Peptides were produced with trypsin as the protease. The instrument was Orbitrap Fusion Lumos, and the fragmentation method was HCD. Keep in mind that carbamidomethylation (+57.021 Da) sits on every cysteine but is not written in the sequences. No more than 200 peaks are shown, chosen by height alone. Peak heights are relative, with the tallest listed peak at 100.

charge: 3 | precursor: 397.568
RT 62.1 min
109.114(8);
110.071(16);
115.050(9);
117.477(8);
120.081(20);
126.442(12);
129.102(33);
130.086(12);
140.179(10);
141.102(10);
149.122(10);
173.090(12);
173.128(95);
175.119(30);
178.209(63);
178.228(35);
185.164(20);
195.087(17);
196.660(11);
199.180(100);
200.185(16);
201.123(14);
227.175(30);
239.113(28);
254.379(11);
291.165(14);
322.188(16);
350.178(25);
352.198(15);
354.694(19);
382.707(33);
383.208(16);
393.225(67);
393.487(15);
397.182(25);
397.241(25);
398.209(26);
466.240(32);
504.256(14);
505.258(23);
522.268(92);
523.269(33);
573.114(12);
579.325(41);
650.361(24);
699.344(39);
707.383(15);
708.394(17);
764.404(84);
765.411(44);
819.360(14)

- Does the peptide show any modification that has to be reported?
  Yes; a diglycine remnant of ubiquitin on K5.

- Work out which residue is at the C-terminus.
  Arginine, R.

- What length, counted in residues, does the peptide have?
  It has 9 residues.

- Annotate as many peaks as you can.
  120.081 is immonium F, 175.119 is y1, 199.180 is a2, 200.185 is a2 isotope, 227.175 is b2, 322.188 is y2, 382.707 is y5++, 383.208 is y5++ isotope, 393.225 is y3, 504.256 is y4-H2O, 522.268 is y4, 523.269 is y4 isotope, 764.404 is y5, 765.411 is y5 isotope

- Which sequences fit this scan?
  LLSIK[GG]EAFR
Confidence: very strong, 99%